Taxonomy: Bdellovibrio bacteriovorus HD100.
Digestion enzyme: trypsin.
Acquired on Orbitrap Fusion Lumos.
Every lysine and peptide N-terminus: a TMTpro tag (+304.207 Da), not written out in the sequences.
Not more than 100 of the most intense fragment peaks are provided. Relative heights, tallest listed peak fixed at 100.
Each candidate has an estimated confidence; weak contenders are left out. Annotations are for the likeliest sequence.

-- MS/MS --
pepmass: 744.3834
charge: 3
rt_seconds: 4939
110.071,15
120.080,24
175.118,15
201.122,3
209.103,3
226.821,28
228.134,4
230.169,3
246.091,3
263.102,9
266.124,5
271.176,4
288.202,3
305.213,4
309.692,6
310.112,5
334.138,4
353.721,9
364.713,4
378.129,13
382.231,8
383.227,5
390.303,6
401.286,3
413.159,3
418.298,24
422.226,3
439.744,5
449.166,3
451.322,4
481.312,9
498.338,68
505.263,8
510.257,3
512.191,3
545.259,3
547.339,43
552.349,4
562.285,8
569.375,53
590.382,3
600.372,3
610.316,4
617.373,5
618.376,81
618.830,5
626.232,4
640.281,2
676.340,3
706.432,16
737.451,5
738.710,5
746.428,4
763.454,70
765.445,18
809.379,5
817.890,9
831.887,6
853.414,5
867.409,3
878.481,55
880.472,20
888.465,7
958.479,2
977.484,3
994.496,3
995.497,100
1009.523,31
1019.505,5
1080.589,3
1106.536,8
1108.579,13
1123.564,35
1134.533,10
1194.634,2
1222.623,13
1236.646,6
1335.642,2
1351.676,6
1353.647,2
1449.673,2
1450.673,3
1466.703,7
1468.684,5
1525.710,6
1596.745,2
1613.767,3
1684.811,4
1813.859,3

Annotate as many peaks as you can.
110.07 (immonium H), 120.08 (immonium F), 175.12 (y1), 209.10 (internal HA), 228.13 (internal LN), 246.09 (internal NM), 263.10 (internal FD), 266.12 (internal GHA), 271.18 (y2-NH3), 288.20 (y2), 305.21 (intact tag), 310.11 (internal DGH), 334.14 (internal AFD), 353.72 (y6^2), 378.13 (internal FDD), 382.23 (y7^2), 390.30 (a1), 401.29 (y3), 418.30 (b1), 439.74 (y8^2), 449.17 (internal AFDD), 481.31 (y4-NH3), 498.34 (y4), 505.26 (y9^2), 547.34 (b2), 552.35 (y5-NH3), 562.29 (y10^2), 569.38 (y5), 590.38 (a3), 610.32 (y11-NH3^2), 618.38 (b3), 618.83 (y11^2), 676.34 (y12^2), 706.43 (y6), 737.45 (a4), 738.71 (precursor-NH3^3), 746.43 (y7-NH3), 763.45 (y7), 765.45 (b4), 831.89 (b12^2), 867.41 (b13^2), 878.48 (y8), 880.47 (b5), 977.48 (b6-H2O), 995.50 (b6), 1009.52 (y9), 1080.59 (a7), 1106.54 (y10-NH3), 1108.58 (b7), 1123.56 (y10), 1194.63 (a8), 1222.62 (b8), 1236.65 (y11), 1335.64 (b9-H2O), 1351.68 (y12), 1449.67 (y13-NH3), 1450.67 (b10-H2O), 1466.70 (y13), 1468.68 (b10), 1525.71 (b11), 1596.75 (y14-NH3), 1613.77 (y14), 1684.81 (y15), 1813.86 (y16)

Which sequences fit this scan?
IEAFDDLNMDGHAPLLR (99%)

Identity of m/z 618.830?
mz=618.830; ion=y11^2; description=the last 11 residues (LNMDGHAPLLR), charge 2+

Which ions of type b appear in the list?
b1, b2, b3, b4, b5, b6, b7, b8, b10, b11, b12 and b13.

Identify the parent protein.
Adenine deaminase (ade, Q6MJY0), residues 202 to 218.

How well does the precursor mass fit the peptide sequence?
Compared with the calculated m/z (744.3865), the error amounts to -4.2 ppm.